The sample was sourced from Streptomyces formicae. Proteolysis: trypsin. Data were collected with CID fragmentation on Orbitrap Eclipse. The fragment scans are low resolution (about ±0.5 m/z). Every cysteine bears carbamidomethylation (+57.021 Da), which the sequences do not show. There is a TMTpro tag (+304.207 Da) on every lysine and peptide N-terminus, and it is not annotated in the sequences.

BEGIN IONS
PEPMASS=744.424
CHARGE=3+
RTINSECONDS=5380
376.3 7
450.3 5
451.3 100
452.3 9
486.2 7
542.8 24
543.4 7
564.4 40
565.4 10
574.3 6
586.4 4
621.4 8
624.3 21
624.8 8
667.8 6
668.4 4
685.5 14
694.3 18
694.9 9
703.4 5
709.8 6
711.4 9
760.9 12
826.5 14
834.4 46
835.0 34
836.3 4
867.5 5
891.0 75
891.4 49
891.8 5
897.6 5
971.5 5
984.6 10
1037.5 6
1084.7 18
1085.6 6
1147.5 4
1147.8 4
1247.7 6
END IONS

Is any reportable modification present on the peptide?
No, none to report.

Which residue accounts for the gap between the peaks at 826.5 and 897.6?
gap=71.1; residue=alanine (A); residue mass=71.0

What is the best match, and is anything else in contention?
{"APLVGGDGIYSADFIK": 0.99}

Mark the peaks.
b1 376.3; y1 451.3; y1+i 452.3; b8^2 486.2; b9^2 542.8; y2 564.4; y2+i 565.4; y7^2 574.3; b3 586.4; b10^2 624.3; b11^2 667.8; b4 685.5; b12-H2O^2 or y3-NH3 694.3; b12^2 703.4; y3 711.4; b13^2 760.9; y4 826.5; b14^2 834.4; b15^2 891.0; y5 897.6; b8 971.5; y6 984.6; b9 1084.7; b9+i 1085.6; b10 1247.7

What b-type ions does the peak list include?
b1, b3, b4, b8, b9, b10, b11, b12, b13, b14 and b15.

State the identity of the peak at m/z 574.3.
Peak at m/z 574.3, assigned y7^2: the last 7 residues (YSADFIK), charge 2+.